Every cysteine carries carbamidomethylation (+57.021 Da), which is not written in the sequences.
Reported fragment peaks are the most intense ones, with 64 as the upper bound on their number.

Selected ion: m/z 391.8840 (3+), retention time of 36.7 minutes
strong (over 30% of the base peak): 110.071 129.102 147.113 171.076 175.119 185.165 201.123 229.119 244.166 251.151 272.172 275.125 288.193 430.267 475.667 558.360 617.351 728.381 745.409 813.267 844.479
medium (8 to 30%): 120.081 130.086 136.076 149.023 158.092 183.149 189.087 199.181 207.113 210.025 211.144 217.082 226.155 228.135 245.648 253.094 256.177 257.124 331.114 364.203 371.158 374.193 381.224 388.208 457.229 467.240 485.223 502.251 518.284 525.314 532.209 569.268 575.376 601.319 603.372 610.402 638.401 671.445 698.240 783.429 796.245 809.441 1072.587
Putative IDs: {"TDLVQVHHPK": "near certain, 99%"}
Modified residues: none
Elemental formula: C52H84N16O15
Precursor error: -0.0 ppm
Intensity explained: 40%
Neutral mass: 1172.630 Da
Annotation:
147.113 y(1)
244.166 y(2)
381.224 y(3)
518.284 y(4)
617.351 y(5)
745.409 y(6)
844.479 y(7)
1072.587 y(9)
217.082 b(2)
129.102 y(1)-H2O
130.086 y(1)-NH3
226.155 y(2)-H2O
728.381 y(6)-NH3
388.208 b(7)-H2O++
457.229 b(8)-NH3++
189.087 a(2)
374.193 int VHH
502.251 int QVHH
110.071 Imm-H

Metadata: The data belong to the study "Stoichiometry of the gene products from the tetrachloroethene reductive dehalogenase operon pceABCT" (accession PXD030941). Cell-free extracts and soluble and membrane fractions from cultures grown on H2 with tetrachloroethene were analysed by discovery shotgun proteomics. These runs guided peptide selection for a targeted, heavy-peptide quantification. Enzymatic digestion was performed using trypsin. The spectra were recorded on Orbitrap Exploris 480.